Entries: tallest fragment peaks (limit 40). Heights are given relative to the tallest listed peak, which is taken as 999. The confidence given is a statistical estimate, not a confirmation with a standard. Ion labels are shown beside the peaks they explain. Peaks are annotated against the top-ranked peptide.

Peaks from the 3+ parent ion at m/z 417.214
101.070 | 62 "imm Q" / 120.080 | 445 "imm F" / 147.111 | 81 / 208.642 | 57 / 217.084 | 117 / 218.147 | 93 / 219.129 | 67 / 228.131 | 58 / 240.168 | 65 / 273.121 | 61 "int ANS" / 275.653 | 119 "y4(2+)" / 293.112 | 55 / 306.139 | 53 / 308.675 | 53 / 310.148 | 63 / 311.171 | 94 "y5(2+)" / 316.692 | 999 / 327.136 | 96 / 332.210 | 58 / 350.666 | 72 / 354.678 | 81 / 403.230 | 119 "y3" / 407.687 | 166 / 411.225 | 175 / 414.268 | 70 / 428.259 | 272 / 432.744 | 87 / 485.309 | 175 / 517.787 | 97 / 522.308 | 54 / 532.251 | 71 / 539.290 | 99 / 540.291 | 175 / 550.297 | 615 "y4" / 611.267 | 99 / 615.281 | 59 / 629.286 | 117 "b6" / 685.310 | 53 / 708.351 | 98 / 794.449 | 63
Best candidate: EQVANSAFVER
Probability correct: 0.75
Runners-up: anything else (confidence 0.25)
Precursor neutral mass: 1248.620 Da

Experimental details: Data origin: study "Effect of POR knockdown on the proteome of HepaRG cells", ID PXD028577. The sample was prepared from Homo sapiens. Sample details: strain: HepaRG; material: differentiated HepaRG cells. enzyme=trypsin. Instrument of acquisition: 6550 iFunnel Q-TOF LC/MS.